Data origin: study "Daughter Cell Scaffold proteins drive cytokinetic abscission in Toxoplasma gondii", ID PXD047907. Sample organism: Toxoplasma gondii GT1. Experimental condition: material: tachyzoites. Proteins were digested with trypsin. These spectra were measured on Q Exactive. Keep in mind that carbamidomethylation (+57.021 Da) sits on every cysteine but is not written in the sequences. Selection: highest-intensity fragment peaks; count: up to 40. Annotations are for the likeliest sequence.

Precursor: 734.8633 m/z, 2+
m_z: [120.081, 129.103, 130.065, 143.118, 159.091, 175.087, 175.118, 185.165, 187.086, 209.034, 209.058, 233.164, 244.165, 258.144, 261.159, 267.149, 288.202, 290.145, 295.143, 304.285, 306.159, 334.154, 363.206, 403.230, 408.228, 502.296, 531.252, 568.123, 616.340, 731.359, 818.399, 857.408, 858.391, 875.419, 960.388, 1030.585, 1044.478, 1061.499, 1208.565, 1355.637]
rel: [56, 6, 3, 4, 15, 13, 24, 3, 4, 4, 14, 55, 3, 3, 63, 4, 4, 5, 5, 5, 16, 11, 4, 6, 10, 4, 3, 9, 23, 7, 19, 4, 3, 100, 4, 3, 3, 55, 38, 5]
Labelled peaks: y1 175.118, y2 290.145, y3 403.230, y4 502.296, y5 616.340, y7 818.399, y8 875.419, y9 1061.499, y9^2 531.252, y10 1208.565, y11 1355.637, b2 261.159, b3 408.228, y8-H2O 857.408, y8-NH3 858.391, y9-NH3 1044.478, a2 233.164, internal FF-CO 267.149, internal FF 295.143, internal FW-CO 306.159, internal FW 334.154, Imm-F 120.081, Imm-W 159.091
Call: IFFWGSDNVLDR (prob. 0.99)
Modifications: none | Chemical formula: C69H97N17O19 | Calculated mass: 1467.7147 Da | Error: -1.8 ppm | Matched intensity: 85% | Organism: Toxoplasma gondii | Neutral mass: 1467.712 Da